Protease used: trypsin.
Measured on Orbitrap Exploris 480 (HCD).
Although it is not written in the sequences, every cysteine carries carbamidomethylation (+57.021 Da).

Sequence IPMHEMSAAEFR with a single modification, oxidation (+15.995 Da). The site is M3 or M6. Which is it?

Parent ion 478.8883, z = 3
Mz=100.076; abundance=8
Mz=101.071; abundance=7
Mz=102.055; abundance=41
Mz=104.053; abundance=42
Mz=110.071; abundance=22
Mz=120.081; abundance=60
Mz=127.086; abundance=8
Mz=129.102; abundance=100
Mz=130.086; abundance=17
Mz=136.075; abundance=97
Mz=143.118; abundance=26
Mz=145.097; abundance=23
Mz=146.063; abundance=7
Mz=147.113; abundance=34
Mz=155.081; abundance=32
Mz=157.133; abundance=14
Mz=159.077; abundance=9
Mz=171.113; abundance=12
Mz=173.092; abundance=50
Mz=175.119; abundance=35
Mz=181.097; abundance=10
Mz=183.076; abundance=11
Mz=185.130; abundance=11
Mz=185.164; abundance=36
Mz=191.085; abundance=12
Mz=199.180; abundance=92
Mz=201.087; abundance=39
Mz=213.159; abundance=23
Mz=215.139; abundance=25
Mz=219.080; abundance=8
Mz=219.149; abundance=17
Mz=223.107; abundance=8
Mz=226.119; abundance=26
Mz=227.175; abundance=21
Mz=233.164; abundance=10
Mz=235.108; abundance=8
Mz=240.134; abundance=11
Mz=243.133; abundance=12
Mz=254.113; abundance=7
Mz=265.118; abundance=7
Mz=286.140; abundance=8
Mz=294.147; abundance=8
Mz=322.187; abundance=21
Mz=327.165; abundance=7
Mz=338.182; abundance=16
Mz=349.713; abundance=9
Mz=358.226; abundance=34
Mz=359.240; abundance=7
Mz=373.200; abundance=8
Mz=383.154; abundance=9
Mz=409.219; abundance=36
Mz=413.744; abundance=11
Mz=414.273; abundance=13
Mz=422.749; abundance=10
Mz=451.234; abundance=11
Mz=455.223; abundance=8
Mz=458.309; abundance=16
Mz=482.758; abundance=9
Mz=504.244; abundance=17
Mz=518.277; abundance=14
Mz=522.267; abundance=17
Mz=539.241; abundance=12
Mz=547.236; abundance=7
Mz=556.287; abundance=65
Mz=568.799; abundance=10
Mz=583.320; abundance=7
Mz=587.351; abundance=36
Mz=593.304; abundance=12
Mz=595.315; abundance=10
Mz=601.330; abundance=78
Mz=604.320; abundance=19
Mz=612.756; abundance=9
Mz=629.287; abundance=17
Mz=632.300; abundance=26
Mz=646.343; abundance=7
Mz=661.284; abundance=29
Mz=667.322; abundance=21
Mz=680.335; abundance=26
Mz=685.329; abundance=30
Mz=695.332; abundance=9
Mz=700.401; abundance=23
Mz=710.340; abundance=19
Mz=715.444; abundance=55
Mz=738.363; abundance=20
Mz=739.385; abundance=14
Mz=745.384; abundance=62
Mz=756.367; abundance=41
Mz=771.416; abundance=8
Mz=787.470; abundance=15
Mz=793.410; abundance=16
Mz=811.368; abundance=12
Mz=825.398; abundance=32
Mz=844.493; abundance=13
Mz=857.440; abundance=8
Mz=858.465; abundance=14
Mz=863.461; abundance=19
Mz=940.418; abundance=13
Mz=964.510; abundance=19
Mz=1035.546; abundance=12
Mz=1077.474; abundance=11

ion(s): y9(2+) at 539.241, y7 at 811.368 and y8 at 940.418 | fits: M3 | does not fit: M6. Answer: M3 (IPM[Oxidation]HEMSAAEFR).

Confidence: 99%
Assignments: y1 +R (175.12) | y2 +F (322.19) | y3 +E (451.23) | y3(2+) (226.12) | y4 +A (522.27) | y5 +A (593.30) | y6 +S (680.34) | y7 +M (811.37) | y8 +E (940.42) | y9 +H (1077.47) | y9(2+) (539.24) | y10(2+) +M[Oxidation] (612.76) | y11(2+) +P (661.28) | y11-64(2+) (629.29) | E immonium (102.06) | M immonium (104.05) | H immonium (110.07) | F immonium (120.08)
Likely also present: LIATATYVPKNDK, charge 3, m/z 478.60; its peaks: y1 (147.11) | b2 (227.18) | y5 (601.33) | y6 (700.40) | y7 (863.46) | y8 (964.51) | y9 (1035.55)